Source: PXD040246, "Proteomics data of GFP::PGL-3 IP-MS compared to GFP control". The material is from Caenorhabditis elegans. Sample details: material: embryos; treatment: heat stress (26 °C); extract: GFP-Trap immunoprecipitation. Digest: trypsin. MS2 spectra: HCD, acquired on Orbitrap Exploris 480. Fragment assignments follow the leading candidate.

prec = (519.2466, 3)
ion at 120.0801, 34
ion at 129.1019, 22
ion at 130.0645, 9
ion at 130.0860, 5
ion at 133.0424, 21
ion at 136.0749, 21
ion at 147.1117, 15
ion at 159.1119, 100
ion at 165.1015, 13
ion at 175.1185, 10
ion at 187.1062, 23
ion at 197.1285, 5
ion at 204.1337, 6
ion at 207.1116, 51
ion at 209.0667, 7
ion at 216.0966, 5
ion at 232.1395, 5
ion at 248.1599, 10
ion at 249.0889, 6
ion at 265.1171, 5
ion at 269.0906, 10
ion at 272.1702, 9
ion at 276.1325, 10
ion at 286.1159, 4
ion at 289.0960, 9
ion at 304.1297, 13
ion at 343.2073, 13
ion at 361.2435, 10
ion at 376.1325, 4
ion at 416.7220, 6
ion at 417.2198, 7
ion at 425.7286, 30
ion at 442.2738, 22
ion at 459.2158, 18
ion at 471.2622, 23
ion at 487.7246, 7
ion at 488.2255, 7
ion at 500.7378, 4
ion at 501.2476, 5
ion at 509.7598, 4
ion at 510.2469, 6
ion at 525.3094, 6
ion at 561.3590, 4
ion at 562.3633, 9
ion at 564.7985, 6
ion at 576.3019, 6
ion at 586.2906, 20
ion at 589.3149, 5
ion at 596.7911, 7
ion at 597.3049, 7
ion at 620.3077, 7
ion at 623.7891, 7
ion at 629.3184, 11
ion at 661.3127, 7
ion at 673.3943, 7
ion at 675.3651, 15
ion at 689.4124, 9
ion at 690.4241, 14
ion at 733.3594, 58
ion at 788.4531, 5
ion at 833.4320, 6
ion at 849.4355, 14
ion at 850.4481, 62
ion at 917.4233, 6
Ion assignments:
- y1, 175.1185
- y2, 232.1395
- y4, 442.2738
- y5, 589.3149
- y10^2, 596.7911
- y11^2, 661.3127
- y5-CH4SO, 525.3094
- y11-CH4SO^2, 629.3184
- a2, 207.1116
- immonium F, 120.0801
Candidate sequences:
1. SFEM[Oxidation]DVNKM[Oxidation]PLGR, very high, 99%
PTMs: oxidation on M4 and oxidation on M9; Monoisotopic mass: 1554.7170 Da; Mass error: +0.6 ppm; Bond coverage: 6 of 12; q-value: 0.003; Protein's organism: Caenorhabditis elegans; Observed mass: 1554.718 Da